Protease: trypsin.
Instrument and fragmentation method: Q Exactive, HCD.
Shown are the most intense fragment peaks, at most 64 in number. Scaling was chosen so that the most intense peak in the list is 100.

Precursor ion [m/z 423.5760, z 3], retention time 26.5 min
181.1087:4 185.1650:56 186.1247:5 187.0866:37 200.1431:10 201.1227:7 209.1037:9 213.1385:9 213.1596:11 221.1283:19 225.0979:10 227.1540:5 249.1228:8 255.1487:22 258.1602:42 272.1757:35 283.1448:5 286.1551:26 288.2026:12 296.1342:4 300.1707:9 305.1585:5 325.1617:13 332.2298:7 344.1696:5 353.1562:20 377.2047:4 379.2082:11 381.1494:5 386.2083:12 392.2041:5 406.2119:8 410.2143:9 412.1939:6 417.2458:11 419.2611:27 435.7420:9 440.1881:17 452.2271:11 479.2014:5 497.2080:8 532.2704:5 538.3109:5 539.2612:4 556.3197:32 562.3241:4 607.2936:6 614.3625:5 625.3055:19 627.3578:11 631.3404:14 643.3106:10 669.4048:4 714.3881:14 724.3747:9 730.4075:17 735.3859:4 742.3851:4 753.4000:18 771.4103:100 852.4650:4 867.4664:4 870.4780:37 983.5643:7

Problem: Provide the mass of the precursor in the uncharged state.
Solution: Computed: 1267.706 Da. Method: (m/z − 1.00728) × 3.

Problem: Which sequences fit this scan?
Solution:
#1 VWLVGSAHSGKK, probability 0.99

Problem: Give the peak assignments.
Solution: {"771.4103": "y8", "185.1650": "int. LV-CO", "258.1602": "a2", "870.4780": "y9", "272.1757": "int. WL-CO", "556.3197": "y5", "419.2611": "y4", "286.1551": "b2", "353.1562": "int. GSAH", "753.4000": "y8-H2O", "714.3881": "y7", "386.2083": "y8^2", "627.3578": "y6", "213.1596": "int. LV", "225.0979": "int. HS", "410.2143": "int. HSGK", "209.1037": "int. AH", "300.1707": "int. WL", "435.7420": "y9^2", "332.2298": "y3", "983.5643": "y10", "538.3109": "y5-H2O", "186.1247": "int. GK", "852.4650": "y9-H2O", "296.1342": "int. SAH", "377.2047": "y8-H2O^2", "181.1087": "int. AH-CO"}